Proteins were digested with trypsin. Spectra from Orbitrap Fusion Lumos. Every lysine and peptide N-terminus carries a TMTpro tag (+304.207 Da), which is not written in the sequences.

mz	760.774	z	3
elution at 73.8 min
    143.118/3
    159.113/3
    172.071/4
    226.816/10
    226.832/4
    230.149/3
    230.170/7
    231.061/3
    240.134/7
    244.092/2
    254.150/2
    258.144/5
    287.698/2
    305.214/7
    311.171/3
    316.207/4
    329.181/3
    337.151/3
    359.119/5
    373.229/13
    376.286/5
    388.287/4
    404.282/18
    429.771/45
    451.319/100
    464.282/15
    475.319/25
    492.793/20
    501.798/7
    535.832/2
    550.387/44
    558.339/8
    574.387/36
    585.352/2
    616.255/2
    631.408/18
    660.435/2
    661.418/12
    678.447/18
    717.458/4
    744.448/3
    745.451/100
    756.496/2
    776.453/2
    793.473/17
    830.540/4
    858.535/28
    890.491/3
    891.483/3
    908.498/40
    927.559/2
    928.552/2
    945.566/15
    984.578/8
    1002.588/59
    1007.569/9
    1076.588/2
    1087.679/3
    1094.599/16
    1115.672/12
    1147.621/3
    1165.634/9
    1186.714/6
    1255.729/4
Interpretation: VAVGNISGIASVDDQVK [0.99]
PTMs: only the fixed ones | Elemental formula: C87[13C]14H172N22[15N]4O32 | Calculated monoisotopic mass: 2279.2982 Da | Share of listed intensity explained: 79% | Cleavages seen: 16 of 16 | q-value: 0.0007 | Measured neutral mass: 2279.300 Da | Peptide ends: one end was not made by the enzyme
Interpreted peaks:
    143.118/3 = ?
    159.113/3 = ?
    172.071/4 = internal GN
    226.816/10 = ?
    226.832/4 = ?
    230.149/3 = ?
    230.170/7 = ?
    231.061/3 = internal DD
    240.134/7 = internal ISG-H2O
    244.092/2 = internal DQ
    254.150/2 = ?
    258.144/5 = internal ISG
    287.698/2 = ?
    305.214/7 = tag ion
    311.171/3 = ?
    316.207/4 = ?
    329.181/3 = internal SGIA
    337.151/3 = ?
    359.119/5 = internal DDQ
    373.229/13 = ?
    376.286/5 = a1
    388.287/4 = ?
    404.282/18 = b1
    429.771/45 = ?
    451.319/100 = y1
    464.282/15 = ?
    475.319/25 = b2
    492.793/20 = ?
    501.798/7 = ?
    535.832/2 = ?
    550.387/44 = y2
    558.339/8 = ?
    574.387/36 = b3
    585.352/2 = ?
    616.255/2 = ?
    631.408/18 = b4
    660.435/2 = y3-H2O
    661.418/12 = y3-NH3
    678.447/18 = y3
    717.458/4 = a5
    744.448/3 = ?
    745.451/100 = b5
    756.496/2 = ?
    776.453/2 = y4-NH3
    793.473/17 = y4
    830.540/4 = a6
    858.535/28 = b6
    890.491/3 = y5-H2O
    891.483/3 = ?
    908.498/40 = y5
    927.559/2 = b7-H2O
    928.552/2 = ?
    945.566/15 = b7
    984.578/8 = b8-H2O
    1002.588/59 = b8
    1007.569/9 = y6
    1076.588/2 = y7-H2O
    1087.679/3 = a9
    1094.599/16 = y7
    1115.672/12 = b9
    1147.621/3 = y8-H2O
    1165.634/9 = y8
    1186.714/6 = b10
    1255.729/4 = b11-H2O